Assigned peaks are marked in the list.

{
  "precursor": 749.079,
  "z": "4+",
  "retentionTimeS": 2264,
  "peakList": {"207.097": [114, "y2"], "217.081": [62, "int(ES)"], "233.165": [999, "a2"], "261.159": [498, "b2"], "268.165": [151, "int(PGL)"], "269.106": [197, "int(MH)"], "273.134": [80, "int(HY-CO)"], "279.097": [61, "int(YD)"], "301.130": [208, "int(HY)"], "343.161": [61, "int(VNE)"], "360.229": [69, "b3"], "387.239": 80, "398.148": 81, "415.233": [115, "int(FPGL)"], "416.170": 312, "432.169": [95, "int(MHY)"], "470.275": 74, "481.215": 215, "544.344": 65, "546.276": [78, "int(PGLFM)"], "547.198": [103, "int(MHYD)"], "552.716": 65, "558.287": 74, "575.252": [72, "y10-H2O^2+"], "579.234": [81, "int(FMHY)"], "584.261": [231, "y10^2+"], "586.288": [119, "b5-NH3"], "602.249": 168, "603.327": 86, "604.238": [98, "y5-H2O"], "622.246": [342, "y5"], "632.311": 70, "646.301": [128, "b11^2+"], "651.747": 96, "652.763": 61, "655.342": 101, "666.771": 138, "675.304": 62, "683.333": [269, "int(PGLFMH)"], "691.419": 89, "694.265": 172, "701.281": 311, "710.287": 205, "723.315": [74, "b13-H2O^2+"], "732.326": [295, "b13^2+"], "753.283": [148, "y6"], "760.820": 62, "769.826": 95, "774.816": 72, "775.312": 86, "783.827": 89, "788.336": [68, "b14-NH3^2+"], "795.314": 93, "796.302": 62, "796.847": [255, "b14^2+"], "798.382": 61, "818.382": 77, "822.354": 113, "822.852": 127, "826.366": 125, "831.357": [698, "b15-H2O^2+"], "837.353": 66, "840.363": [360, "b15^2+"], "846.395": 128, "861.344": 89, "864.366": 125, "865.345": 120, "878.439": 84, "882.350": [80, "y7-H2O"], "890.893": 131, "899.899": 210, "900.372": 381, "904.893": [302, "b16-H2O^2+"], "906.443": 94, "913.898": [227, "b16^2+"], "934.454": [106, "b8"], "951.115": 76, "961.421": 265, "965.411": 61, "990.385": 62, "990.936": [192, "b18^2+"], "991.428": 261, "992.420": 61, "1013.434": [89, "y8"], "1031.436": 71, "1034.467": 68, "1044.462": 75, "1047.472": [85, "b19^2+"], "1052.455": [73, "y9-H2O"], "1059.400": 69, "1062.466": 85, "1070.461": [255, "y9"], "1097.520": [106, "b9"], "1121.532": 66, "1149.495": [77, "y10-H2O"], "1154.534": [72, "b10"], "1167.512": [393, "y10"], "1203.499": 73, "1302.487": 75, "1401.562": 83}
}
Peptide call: FIVNEGHHYGHGDESFPGLFMHYDTS
How sure: 0.99
Theoretical neutral mass: 2992.2875 Da
Matched intensity: 56%
Bonds covered: 16 of 25
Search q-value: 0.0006
Protein match: Larval serum protein 2 (Lsp2, Q24388)
Species: Drosophila melanogaster
Neutral mass: 2992.287 Da

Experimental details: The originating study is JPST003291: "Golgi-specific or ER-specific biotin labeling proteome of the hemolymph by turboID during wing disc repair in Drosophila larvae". Origin (species): Drosophila melanogaster. Experimental condition: material: larval hemolymph; genotype: fat body Mgat2-V5-TurboID (Golgi-targeted); treatment: wing disc ablation. Proteins were proteolysed with trypsin. Fragment spectra were generated by HCD and measured on Q Exactive.